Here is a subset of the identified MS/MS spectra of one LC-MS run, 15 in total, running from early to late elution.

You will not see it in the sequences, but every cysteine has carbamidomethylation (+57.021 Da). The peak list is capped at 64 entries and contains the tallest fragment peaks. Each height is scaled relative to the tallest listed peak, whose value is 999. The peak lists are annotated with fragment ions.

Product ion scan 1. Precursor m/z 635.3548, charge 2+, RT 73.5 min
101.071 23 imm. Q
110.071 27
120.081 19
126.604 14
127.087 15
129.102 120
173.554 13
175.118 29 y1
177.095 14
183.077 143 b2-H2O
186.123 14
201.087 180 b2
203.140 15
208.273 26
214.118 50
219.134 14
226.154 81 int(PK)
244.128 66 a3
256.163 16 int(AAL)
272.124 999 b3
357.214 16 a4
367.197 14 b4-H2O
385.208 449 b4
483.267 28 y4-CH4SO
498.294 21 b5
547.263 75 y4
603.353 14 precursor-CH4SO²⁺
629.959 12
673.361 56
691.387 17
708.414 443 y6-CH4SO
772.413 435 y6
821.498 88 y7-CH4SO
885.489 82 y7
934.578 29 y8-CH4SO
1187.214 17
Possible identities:
  (+42.01)-SAALLPKPQM(+15.99)R	confident, 98%
Modifications: acetylation on the N-terminus and oxidation on M10; Observed mass: 1268.695 Da

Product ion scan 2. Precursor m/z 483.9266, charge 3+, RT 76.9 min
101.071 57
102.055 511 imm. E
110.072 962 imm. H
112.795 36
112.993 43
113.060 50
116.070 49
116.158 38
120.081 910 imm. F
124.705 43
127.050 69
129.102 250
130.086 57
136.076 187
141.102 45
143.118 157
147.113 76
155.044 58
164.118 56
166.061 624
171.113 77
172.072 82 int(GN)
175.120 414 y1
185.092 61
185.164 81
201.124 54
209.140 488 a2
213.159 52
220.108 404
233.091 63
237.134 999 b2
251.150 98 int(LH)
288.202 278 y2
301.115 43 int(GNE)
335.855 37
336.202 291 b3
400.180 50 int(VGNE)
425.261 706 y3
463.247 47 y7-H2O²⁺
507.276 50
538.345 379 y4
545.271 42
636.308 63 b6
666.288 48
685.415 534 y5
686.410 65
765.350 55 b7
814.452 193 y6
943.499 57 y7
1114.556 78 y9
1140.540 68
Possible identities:
  VHVGNEEFLHLR	confident, 99%
Modifications: none; Observed mass: 1448.758 Da

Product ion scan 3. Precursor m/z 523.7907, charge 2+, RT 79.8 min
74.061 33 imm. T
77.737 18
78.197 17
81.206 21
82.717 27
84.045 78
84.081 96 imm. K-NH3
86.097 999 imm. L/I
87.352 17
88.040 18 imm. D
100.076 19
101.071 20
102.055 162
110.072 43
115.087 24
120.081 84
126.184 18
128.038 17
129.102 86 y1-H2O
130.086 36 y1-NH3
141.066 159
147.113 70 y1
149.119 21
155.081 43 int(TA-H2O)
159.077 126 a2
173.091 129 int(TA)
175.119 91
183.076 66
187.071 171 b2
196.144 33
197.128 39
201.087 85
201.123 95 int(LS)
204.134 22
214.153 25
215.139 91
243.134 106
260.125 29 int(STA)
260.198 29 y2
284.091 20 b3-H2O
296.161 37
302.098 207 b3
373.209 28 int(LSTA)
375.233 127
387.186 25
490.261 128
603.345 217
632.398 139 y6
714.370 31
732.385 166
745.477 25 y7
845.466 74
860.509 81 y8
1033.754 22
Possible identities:
  ADDLSTAILK	confident, 99%
Modifications: none; Protein: Transitional endoplasmic reticulum ATPase (VCP, H0YU57); Observed mass: 1045.567 Da
Likely co-fragmented peptide: EALELDSIR (2+, m/z 523.28): y1 (175.119); b2 (201.087); y3 (375.233); y4 (490.261); y5 (603.345); y6 (732.385)

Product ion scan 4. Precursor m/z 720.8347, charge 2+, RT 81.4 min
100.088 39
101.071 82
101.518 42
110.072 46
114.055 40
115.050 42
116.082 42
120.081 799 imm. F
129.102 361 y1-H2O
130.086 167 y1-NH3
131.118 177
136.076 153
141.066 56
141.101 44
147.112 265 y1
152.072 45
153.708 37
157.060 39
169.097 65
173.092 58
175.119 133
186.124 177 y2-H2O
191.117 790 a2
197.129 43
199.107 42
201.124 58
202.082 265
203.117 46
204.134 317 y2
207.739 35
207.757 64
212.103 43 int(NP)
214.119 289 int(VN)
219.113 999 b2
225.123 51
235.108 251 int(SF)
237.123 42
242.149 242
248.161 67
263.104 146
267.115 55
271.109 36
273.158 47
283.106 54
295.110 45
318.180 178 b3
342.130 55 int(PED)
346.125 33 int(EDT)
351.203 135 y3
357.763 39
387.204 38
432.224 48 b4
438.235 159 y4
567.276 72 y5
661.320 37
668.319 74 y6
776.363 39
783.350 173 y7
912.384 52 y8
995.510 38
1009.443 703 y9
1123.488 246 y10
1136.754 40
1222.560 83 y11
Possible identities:
  AFVNPEDTESFGK	confident, 99%
Modifications: none; Protein: Microsomal glutathione S-transferase 1 (MGST1, B5G0B4); Observed mass: 1439.655 Da

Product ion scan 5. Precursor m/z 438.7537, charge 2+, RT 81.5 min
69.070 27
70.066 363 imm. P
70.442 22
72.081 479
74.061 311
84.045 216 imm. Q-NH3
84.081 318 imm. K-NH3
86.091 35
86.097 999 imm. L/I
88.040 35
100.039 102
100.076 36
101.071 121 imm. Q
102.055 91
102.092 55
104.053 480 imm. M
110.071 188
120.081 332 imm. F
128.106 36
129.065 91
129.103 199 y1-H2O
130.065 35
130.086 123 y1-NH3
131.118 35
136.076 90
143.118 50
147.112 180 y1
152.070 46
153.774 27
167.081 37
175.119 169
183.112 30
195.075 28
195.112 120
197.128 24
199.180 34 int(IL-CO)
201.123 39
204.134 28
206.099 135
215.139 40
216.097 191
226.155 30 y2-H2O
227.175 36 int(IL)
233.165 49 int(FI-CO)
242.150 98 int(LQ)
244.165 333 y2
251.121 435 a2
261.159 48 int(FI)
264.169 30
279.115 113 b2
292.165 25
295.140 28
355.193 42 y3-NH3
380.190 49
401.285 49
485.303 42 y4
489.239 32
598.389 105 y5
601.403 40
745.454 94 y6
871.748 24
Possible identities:
  MFILQPK	confident, 98%
Modifications: none; Protein: Prefoldin subunit 1 (PFDN1, B5G1I3); Observed mass: 875.493 Da

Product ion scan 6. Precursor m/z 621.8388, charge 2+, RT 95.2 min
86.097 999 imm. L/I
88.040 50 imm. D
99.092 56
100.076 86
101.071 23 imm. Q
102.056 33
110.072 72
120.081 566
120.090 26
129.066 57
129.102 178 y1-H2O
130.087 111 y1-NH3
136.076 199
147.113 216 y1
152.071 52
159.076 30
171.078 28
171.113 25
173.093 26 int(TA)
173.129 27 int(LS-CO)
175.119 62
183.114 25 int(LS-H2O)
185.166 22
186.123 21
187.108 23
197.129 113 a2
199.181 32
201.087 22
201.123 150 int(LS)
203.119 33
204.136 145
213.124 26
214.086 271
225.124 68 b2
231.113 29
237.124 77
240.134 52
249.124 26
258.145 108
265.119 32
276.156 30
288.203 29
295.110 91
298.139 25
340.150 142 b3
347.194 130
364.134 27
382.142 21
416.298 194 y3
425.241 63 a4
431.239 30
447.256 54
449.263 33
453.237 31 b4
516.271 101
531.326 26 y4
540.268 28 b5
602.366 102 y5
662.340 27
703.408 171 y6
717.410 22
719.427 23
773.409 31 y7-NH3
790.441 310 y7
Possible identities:
  (-17.03)-QIDLSTADLRK	confident, 99%
Modifications: cyclisation to pyroglutamate on the N-terminus; Observed mass: 1241.663 Da

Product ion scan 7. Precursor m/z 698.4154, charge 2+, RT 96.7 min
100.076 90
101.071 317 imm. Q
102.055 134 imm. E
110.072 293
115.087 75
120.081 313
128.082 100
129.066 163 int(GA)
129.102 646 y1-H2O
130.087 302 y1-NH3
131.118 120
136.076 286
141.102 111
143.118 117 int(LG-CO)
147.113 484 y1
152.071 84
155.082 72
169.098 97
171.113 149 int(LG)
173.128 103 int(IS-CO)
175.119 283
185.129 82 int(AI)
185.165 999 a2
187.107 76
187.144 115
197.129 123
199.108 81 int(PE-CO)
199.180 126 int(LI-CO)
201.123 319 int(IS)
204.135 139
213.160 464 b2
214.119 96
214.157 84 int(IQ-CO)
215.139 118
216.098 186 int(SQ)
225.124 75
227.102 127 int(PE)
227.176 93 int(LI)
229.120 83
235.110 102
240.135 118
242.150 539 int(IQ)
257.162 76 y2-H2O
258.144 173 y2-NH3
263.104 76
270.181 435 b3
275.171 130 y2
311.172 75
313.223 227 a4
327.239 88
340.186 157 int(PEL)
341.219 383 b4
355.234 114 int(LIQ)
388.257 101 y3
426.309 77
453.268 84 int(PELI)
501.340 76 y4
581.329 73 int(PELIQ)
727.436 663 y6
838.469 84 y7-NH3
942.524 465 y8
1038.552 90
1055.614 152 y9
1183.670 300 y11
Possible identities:
  VLGAISQPELIQK	confident, 99%
Modifications: none; Protein: Aminopeptidase (NPEPPS, H0YYU5); Observed mass: 1394.816 Da

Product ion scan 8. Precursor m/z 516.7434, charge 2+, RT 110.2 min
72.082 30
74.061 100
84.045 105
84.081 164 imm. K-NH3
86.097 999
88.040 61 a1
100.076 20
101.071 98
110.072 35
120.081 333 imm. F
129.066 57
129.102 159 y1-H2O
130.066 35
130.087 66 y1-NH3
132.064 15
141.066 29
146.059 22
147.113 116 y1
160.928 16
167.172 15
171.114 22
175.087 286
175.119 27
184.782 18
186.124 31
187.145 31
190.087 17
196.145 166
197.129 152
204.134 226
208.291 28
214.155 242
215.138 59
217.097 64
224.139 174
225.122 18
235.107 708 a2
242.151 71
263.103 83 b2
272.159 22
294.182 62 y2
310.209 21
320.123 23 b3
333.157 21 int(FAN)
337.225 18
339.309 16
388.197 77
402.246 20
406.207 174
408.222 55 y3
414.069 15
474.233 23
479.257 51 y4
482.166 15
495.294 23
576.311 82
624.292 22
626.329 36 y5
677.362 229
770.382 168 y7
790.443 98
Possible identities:
  DFGSFANFK	confident, 99%
Modifications: none; Observed mass: 1031.472 Da

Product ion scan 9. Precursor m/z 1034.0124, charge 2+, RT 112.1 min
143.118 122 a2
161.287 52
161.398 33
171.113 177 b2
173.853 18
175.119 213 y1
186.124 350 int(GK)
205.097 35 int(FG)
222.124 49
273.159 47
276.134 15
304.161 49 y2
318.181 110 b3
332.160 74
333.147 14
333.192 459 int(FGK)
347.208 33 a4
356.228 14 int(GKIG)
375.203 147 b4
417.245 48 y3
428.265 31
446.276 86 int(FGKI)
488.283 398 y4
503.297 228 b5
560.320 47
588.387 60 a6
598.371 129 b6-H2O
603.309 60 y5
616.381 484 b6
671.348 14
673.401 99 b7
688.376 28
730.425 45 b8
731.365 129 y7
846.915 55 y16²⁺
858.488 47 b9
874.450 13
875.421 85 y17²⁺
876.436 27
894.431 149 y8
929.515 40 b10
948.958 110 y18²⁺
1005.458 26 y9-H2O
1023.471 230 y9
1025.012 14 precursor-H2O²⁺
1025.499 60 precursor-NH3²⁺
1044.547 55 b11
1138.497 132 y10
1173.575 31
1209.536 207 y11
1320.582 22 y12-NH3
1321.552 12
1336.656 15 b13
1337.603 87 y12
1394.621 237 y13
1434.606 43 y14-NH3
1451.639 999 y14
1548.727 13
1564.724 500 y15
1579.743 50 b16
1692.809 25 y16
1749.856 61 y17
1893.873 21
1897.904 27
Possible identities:
  AVFGKIGGQADEYGADALER	confident, 99%
Modifications: none; Observed mass: 2066.010 Da

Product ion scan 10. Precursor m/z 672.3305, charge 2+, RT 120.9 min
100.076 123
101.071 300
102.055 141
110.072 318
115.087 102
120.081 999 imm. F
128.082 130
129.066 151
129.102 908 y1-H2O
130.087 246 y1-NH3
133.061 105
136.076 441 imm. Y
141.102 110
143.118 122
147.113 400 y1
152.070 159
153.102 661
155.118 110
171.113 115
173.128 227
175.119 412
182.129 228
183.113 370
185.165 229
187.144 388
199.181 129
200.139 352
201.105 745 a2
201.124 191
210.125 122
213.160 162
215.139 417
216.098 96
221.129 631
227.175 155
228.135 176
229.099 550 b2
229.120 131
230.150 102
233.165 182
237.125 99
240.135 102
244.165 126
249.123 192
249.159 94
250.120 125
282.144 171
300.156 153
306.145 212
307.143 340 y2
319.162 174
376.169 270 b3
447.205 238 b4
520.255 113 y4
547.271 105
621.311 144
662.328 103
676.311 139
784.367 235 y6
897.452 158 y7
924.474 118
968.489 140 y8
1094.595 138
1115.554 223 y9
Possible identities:
  PMFAIYTNVCK	confident, 99%
Modifications: only the fixed ones; Observed mass: 1342.646 Da

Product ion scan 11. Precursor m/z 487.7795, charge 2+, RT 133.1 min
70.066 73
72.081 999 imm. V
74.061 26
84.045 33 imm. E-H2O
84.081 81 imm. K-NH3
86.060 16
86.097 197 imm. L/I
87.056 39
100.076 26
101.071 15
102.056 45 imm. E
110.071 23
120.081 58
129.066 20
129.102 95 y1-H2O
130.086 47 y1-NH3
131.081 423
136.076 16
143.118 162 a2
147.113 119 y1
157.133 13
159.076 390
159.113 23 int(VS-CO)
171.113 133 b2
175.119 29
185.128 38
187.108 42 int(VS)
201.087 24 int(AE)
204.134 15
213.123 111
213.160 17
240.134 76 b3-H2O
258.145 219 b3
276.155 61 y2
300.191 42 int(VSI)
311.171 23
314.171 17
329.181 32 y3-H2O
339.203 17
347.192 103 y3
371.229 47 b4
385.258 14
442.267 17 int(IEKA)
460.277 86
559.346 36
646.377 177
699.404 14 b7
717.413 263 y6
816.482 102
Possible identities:
  AVSIEKAEK	confident, 99%
Modifications: none; Protein: KIAA1217 (KIAA1217, A0A674HLB7); Observed mass: 973.544 Da

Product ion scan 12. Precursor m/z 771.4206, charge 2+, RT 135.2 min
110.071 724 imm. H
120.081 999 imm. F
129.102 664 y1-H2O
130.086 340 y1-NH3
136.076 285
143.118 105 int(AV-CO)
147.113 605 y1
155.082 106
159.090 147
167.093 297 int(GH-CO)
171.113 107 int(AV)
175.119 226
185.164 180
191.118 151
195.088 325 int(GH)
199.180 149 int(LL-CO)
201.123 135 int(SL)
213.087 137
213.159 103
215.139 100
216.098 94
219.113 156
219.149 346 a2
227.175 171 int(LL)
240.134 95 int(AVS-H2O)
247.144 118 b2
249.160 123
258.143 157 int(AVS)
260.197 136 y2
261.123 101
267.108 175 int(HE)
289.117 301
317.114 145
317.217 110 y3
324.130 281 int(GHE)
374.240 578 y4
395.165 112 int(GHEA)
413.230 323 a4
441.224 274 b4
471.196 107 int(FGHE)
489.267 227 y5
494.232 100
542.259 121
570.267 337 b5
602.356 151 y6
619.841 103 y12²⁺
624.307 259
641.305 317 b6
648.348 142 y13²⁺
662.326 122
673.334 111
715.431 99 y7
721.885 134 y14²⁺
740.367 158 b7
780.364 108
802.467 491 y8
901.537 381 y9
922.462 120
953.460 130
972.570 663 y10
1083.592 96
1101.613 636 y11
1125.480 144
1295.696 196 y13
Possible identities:
  VFGHEAVSLLDGGLK	confident, 99%
Modifications: none; Protein: Potassium channel tetramerization domain containing 17 (MPST, A0A674GBG0); Observed mass: 1540.827 Da

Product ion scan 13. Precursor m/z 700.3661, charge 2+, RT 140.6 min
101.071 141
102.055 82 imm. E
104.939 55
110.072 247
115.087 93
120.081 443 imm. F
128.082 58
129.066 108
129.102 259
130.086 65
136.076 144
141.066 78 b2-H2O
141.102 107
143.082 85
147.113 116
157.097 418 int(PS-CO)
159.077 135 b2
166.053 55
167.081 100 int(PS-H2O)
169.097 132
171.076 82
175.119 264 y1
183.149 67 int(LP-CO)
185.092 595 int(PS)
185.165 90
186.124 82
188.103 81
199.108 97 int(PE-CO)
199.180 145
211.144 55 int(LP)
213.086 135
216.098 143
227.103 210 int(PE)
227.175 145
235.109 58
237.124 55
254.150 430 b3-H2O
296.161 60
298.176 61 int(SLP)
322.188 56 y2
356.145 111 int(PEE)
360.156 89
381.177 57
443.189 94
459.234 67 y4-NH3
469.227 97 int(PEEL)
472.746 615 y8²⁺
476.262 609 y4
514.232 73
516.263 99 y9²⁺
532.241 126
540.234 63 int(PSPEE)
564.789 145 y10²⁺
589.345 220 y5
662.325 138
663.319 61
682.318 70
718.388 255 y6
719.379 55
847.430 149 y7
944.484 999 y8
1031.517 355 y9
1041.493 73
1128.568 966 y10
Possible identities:
  ASLPSPEELPGFR	confident, 99%
Modifications: none; Protein: E1 ubiquitin-activating enzyme (UBA1, A0A674H8E1); Observed mass: 1398.718 Da

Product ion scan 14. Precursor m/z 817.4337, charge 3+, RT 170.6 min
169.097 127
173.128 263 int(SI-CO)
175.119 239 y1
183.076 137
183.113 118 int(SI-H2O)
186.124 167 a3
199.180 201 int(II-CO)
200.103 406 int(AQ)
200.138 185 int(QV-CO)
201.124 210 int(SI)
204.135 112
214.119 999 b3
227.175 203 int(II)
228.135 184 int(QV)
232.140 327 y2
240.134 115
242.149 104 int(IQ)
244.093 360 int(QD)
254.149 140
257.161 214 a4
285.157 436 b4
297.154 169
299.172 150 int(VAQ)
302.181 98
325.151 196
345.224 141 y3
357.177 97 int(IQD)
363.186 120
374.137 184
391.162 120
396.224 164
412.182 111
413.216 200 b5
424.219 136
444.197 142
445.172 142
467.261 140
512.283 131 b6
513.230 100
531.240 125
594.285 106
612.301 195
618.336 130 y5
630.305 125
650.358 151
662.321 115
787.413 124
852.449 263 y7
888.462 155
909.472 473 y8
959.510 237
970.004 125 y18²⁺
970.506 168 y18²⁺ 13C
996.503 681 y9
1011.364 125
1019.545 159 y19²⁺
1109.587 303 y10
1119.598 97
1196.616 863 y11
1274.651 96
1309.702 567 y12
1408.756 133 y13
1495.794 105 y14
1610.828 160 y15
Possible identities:
  GGVAQVSIQDSVISLSGPHCIIGR	confident, 99%
Modifications: only the fixed ones; Observed mass: 2449.279 Da

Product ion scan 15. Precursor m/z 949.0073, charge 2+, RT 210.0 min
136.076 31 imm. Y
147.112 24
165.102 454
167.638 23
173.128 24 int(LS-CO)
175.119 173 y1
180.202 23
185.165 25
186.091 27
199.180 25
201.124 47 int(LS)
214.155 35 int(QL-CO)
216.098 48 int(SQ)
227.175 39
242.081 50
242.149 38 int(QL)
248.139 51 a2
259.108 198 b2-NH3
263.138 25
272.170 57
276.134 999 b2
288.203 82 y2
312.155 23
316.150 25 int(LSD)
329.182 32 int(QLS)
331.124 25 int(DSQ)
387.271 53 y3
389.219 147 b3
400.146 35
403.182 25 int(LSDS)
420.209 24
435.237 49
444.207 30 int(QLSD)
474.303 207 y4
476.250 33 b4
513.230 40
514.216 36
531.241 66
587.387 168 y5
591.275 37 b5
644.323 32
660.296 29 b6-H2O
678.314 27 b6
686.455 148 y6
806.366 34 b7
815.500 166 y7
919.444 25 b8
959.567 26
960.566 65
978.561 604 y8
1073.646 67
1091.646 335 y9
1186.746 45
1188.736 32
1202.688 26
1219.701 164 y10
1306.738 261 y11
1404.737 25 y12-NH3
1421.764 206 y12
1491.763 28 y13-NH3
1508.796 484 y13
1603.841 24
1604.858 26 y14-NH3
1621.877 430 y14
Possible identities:
  FQLSDSQIYEVLSVIR	confident, 99%
Modifications: none; Protein: Dihydropyrimidinase-related protein 2 (DPYSL2, H0Z199); Observed mass: 1896.000 Da

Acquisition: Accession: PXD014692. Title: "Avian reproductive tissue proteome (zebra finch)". The biological material was derived from Taeniopygia guttata. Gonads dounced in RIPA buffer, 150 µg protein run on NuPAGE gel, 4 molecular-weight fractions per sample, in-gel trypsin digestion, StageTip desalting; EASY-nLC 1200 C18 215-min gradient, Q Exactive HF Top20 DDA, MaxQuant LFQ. Sample conditions: run type: fraction series; extract: RIPA buffer protein extract, SDS-PAGE in-gel tryptic digest. The enzyme used for digestion was trypsin. The technique used to fragment the peptides was HCD.